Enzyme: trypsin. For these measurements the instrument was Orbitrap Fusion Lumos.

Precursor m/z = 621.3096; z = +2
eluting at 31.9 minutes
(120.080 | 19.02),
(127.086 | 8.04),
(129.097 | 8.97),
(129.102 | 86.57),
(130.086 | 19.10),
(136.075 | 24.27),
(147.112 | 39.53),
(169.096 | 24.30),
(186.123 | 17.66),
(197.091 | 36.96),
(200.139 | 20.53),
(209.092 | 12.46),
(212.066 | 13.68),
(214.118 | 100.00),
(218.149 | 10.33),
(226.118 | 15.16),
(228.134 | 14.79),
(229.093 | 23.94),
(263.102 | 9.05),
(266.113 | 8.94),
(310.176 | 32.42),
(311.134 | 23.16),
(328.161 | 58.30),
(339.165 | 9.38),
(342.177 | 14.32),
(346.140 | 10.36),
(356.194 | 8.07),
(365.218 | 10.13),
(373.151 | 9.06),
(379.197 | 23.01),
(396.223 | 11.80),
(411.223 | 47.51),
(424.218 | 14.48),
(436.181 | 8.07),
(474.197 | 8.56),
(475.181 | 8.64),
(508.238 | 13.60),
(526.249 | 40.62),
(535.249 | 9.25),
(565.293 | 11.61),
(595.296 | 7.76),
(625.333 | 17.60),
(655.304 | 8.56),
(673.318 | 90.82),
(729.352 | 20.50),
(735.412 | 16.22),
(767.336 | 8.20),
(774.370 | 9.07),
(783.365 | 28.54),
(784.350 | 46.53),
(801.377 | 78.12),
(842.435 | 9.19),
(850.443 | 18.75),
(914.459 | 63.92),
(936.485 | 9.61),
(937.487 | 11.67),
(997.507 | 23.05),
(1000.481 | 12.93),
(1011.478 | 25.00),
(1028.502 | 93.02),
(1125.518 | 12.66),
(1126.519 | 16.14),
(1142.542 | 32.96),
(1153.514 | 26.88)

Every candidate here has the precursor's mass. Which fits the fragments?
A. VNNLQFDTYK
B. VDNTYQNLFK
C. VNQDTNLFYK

VNNLQFDTYK, listed as A.

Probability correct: 99%
Fragment assignments:
- 214.118: b2+
- 1028.502: y8+
- 673.318: y5+
- 129.102: y1-H2O+
- 801.377: y6+
- 914.459: y7+
- 328.161: b3+
- 411.223: y3+
- 784.350: y6-NH3+
- 526.249: y4+
- 147.112: y1+
- 197.091: b2-NH3+
- 1142.542: y9+
- 310.176: y2+
- 783.365: y6-H2O+
- 1011.478: y8-NH3+
- 136.075: imm(Y)
- 229.093: internal NN
- 311.134: b3-NH3+
- 200.139: internal NL-CO
- 130.086: y1-NH3+
- 120.080: imm(F)
- 186.123: a2+
- 1126.519: y9-NH3+ isotope
- 228.134: internal NL
- 424.218: b4-NH3+
- 342.177: internal NNL
- 508.238: y4-H2O+
- 1125.518: y9-NH3+
- 263.102: internal FD
- 655.304: y5-H2O+
- 356.194: internal NLQ